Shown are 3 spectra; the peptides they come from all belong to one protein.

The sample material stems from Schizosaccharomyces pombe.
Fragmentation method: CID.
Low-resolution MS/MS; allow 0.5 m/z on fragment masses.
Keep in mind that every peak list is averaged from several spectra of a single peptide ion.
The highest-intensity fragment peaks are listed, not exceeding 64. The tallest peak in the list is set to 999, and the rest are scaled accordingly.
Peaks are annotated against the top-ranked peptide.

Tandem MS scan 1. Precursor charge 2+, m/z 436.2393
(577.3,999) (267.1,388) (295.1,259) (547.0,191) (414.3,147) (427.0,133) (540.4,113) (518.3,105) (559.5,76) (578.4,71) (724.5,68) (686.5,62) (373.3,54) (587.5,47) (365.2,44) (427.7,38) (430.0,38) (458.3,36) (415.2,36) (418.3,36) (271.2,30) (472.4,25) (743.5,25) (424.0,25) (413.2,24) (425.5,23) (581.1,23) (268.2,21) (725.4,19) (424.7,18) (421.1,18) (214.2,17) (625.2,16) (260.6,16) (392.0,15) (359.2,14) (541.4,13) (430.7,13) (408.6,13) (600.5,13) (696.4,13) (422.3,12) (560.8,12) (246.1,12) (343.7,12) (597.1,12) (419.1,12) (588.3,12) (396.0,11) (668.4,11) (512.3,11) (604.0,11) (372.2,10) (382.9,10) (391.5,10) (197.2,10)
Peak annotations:
y4 414.3
y5 577.3
y6 724.5
b2 295.1
b3 458.3
a2 267.1
p-H2O 2+ 427.0
y4 13C 415.2
y5 13C 578.4
Best match: FFYPLGK (high)

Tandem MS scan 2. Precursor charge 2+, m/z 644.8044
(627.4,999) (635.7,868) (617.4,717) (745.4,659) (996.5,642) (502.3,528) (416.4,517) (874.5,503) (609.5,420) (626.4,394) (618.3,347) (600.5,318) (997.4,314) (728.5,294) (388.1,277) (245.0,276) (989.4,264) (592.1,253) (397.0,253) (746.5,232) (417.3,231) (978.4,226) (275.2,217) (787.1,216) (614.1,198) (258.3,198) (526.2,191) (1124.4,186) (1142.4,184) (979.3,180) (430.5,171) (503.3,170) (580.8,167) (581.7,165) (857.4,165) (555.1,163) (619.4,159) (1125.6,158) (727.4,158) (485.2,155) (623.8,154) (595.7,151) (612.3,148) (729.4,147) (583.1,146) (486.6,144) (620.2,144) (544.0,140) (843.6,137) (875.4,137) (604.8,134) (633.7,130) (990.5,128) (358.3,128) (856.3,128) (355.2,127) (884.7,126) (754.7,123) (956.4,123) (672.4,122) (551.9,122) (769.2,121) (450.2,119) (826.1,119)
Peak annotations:
y2 275.2
y3 388.1
y4 502.3
y5 617.4
y6 745.4
y7 874.5
y8 989.4
y9 2+ 551.9
b6 672.4
b10 1142.4
y4-NH3 485.2
y6-H2O 727.4
y7-NH3 857.4
b5-H2O 526.2
b9-H2O 996.5
b10-H2O 1124.4
p-H2O 2+ 635.7
y4 13C 503.3
y5 13C 618.3
y6 13C 746.5
y7 13C 875.4
y8 13C 990.5
b9-H2O 13C 997.4
b10-H2O 13C 1125.6
Best match: EGLDEQDNLQK (high)

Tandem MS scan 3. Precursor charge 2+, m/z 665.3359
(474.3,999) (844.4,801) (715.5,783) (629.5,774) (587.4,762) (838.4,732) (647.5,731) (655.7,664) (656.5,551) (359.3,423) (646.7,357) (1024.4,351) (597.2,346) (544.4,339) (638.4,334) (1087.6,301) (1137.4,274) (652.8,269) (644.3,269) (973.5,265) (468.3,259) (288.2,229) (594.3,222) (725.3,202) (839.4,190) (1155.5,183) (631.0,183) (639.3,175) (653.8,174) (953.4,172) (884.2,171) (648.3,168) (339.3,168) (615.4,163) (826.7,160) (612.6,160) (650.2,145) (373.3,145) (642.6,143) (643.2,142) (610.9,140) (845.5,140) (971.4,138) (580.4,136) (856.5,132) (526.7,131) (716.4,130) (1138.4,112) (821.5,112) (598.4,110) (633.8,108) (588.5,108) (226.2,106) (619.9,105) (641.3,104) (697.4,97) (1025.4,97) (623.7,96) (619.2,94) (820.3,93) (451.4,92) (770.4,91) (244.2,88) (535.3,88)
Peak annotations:
y2 288.2
y3 359.3
y4 474.3
y5 587.4
y6 715.5
y7 844.4
y8 973.5
y9 1087.6
y9 2+ 544.4
b5 615.4
b7 856.5
b8 971.4
b10 1155.5
y6-H2O 697.4
b3-H2O 339.3
b4-H2O 468.3
b6-H2O 725.3
b7-H2O 838.4
b8-H2O 953.4
y5 13C 588.5
y6 13C 716.4
y7 13C 845.5
Best match: ELNEEQLDALR (high)

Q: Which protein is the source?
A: Uncharacterized RNA-binding protein P16F5.06 (SPBP16F5.06, Q9HFE6).

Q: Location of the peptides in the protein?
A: FFYPLGK (178-184), ELNEEQLDALR (259-269), EGLDEQDNLQK (315-325).

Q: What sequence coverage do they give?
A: Residues covered: 29; residues in the protein: 478; coverage: 6%.